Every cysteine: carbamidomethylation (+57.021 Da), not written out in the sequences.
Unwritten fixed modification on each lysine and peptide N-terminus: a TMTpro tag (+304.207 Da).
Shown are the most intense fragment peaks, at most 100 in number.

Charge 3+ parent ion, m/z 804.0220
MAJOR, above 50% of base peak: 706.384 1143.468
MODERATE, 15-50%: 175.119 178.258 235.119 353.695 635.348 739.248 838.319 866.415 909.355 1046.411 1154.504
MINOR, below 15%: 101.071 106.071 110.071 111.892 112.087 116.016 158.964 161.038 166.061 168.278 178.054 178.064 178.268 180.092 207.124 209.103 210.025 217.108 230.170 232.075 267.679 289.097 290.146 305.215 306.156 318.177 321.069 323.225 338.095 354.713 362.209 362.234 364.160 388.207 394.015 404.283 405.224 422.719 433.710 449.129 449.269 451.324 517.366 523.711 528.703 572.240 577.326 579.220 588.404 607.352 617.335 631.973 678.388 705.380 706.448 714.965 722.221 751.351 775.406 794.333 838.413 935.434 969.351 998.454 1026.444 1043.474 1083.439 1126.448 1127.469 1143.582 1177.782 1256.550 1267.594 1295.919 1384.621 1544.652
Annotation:
- 175.119: y(1)+ +R
- 290.146: y(2)+ +D
- 579.220: y(4)+ +CE
- 739.248: y(5)+ +C
- 838.319: y(6)+ +V
- 909.355: y(7)+ +A
- 1046.411: y(8)+ +H
- 523.711: y(8)++
- 1143.468: y(9)+ +P
- 572.240: y(9)++
- 1256.550: y(10)+ +L
- 1384.621: y(11)+ +Q
- 1544.652: y(12)+ +C
- 362.234: b(1)+ +G
- 449.269: b(2)+ +S
- 635.348: b(3)+ +W
- 706.384: b(4)+ +A
- 866.415: b(5)+ +C
- 1026.444: b(6)+ +C
- 1154.504: b(7)+ +Q
- 1267.594: b(8)+ +L
- 751.351: b(10)++ +PH
- 722.221: y(5)-NH3+
- 1126.448: y(9)-NH3+
- 617.335: b(3)-H2O+
- 607.352: a(3)+
- 678.388: a(4)+
- 998.454: a(6)+
- 207.124: internal PH-CO
- 209.103: internal HA
- 232.075: internal AC
- 235.119: internal PH
- 289.097: internal CQ
- 306.156: internal PHA
- 321.069: internal CC
- 405.224: internal PHAV
- 449.129: internal CCQ
- 101.071: Imm-Q
- 110.071: Imm-H
- 112.087: Imm-R-NH3
- 305.215: whole tag
Peptide call: GSWACCQLPHAVCCEDR
Est. probability: 0.99
Elemental formula: C92[13C]7H153N29[15N]2O31S4; Mass error: +1.4 ppm; Matched intensity: 71%; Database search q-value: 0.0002; Stretches of unproven order: C14-E15

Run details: organism=Mus musculus. Conditions of this sample: material: heart. The protease used was trypsin. The fragmentation method was HCD, and the measurements were made on Orbitrap Fusion Lumos.